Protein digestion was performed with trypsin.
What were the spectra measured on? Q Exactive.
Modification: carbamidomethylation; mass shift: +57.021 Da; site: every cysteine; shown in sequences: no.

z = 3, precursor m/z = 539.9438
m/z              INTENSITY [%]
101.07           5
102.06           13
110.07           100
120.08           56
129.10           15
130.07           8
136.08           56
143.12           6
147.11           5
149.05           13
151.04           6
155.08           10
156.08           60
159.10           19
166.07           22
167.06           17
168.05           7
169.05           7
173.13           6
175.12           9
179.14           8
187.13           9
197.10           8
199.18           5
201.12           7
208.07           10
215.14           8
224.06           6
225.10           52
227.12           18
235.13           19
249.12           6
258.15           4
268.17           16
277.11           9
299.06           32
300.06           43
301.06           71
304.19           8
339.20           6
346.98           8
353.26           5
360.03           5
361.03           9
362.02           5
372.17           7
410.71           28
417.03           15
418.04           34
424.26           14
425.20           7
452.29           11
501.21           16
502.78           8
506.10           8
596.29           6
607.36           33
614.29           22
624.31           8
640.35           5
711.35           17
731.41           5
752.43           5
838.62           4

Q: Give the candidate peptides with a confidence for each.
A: SHFELPHYPGLLAH 99%

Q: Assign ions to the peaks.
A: 102.06: immonium E, 110.07: immonium H, 120.08: immonium F, 136.08: immonium Y, 155.08: internal PG, 156.08: y1, 197.10: a2, 225.10: b2, 227.12: y2, 268.17: internal PGL, 372.17: b3, 452.29: internal PGLLA, 501.21: b4, 502.78: y9^2, 596.29: b5-H2O, 607.36: y6, 614.29: b5, 711.35: b6

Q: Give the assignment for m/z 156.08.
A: Peak m/z 156.08 -> y1: the last residue (H), charge 1+.